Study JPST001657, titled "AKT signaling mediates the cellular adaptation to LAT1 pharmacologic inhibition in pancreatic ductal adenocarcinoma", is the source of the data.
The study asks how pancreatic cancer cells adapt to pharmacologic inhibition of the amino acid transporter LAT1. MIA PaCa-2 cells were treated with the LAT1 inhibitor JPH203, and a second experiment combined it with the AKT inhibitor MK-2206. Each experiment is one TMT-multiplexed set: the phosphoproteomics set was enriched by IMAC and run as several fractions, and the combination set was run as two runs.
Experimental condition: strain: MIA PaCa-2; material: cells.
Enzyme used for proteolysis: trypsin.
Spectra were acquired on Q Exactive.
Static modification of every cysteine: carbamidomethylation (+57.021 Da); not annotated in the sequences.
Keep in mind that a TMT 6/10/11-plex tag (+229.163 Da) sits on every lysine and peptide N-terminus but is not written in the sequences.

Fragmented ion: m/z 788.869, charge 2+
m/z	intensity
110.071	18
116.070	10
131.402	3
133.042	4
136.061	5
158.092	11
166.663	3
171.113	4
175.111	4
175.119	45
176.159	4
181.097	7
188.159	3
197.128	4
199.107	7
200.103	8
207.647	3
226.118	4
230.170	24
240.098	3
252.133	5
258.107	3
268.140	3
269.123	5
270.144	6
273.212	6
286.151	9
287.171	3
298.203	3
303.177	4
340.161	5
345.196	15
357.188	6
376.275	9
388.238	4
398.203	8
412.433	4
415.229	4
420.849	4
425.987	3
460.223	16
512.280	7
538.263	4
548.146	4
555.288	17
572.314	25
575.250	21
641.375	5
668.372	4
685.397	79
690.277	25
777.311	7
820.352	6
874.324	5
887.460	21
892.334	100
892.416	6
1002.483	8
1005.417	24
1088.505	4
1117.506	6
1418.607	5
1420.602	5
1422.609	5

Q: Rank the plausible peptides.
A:
#1 DDDDSDIPTAQR [confident]

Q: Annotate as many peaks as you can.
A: 175.119 (y1); 303.177 (y2); 572.314 (y5); 685.397 (y6); 887.460 (y8); 1002.483 (y9); 1117.506 (y10); 345.196 (b1); 460.223 (b2); 575.250 (b3); 690.277 (b4); 777.311 (b5); 892.334 (b6); 1005.417 (b7); 158.092 (y1-NH3); 286.151 (y2-NH3); 357.188 (y3-NH3); 555.288 (y5-NH3); 668.372 (y6-NH3); 874.324 (b6-H2O); 171.113 (internal PT-CO); 181.097 (internal PT-H2O); 199.107 (internal PT); 200.103 (internal AQ); 252.133 (internal PTA-H2O); 270.144 (internal PTA); 398.203 (internal PTAQ); 230.170 (tag ion)

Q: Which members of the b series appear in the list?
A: b1, b2, b3, b4, b5, b6 and b7.

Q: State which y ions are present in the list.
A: y1, y2, y5, y6, y8, y9 and y10.

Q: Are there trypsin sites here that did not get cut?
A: There are none.